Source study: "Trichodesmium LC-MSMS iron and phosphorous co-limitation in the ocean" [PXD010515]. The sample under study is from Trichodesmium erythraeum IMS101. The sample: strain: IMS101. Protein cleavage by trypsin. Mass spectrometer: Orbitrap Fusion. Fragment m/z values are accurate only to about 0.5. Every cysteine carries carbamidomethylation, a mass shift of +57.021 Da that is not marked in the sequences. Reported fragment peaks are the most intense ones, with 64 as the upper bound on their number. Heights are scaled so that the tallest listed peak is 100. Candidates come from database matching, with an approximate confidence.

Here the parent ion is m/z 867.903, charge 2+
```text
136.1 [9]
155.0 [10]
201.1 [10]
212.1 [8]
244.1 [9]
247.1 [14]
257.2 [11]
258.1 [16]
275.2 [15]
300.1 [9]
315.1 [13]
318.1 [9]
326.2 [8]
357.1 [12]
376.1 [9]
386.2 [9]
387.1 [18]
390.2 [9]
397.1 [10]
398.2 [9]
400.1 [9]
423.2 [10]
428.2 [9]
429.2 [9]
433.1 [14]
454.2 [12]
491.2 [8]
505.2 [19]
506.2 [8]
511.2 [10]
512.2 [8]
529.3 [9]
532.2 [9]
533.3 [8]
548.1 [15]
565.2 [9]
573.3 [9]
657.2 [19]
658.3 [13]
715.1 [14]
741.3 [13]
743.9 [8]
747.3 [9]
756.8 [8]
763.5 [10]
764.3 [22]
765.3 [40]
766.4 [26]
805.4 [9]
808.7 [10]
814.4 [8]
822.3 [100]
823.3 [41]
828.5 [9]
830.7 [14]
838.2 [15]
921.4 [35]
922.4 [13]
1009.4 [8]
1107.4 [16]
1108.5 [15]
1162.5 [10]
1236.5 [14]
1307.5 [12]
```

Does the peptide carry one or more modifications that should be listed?
No, there is none to report.

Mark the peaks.
* 136.1 = Y immonium
* 257.2 = y(2)-H2O
* 258.1 = y(2)-NH3
* 275.2 = y(2)
* 357.1 = b(4)
* 390.2 = y(3)
* 400.1 = a(5)
* 428.2 = b(5)
* 505.2 = y(4)
* 506.2 = y(4) isotope
* 747.3 = y(6)-H2O or y(13) 2+
* 765.3 = y(6)
* 766.4 = y(6) isotope
* 814.4 = b(8)
* 822.3 = y(7)
* 823.3 = y(7) isotope
* 921.4 = y(8)
* 922.4 = y(8) isotope
* 1107.4 = y(9)
* 1236.5 = y(10)
* 1307.5 = y(11)

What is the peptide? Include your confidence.
GALDAAEWVGPYDDQK (high, 99%)

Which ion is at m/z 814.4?
The peak at m/z 814.4 is the ion b(8), which here means the first 8 residues (GALDAAEW), charge 1+.

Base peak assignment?
The annotation at m/z 822.3 is y(7), which stands for the last 7 residues (GPYDDQK), charge 1+.

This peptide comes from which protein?
TRAP dicarboxylate transporter-DctP subunit (Tery_4421, Q10WG5), residues 214 to 229.

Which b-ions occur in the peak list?
b4, b5 and b8.